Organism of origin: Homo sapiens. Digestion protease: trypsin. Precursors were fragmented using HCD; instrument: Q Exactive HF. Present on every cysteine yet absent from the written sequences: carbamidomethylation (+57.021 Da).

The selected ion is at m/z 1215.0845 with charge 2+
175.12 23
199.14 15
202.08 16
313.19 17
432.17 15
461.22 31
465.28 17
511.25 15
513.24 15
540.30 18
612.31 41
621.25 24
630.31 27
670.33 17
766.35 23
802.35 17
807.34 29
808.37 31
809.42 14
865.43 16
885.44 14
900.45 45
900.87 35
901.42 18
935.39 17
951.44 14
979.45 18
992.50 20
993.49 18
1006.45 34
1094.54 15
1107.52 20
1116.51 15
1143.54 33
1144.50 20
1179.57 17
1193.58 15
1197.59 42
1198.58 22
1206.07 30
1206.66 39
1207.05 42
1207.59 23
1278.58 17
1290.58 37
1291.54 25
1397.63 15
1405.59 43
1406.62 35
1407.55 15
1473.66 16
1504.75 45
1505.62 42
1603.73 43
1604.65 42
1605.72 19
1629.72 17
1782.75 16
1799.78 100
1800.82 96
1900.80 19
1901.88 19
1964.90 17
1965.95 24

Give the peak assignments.
461.22,y4
621.25,y5 +C
807.34,y6 +W
935.39,y7 +Q
1290.58,y10 +FHA
1405.59,y11 +D
1603.73,y13 +VV
802.35,y13++
199.14,b2 +VV
313.19,b3 +N
630.31,b6 +SET
1006.45,y17-H2O++
511.25,b5-H2O
612.31,b6-H2O
809.42,b8-NH3
1206.07,parent-H2O++
432.17,int. NSET

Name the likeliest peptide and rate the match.
1) VVNSETPVVVDFHAQWCGPCK (near certain, 99%)

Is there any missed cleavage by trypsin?
No site was missed.

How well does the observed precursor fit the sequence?
The calculated m/z equals 1215.0725; accordingly, the error equals +9.9 ppm.

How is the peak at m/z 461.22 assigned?
m/z 461.22: y4, the last 4 residues (GPCK), charge 1+.

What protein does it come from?
Thioredoxin, mitochondrial (TXN2, Q99757), residues 74 to 94.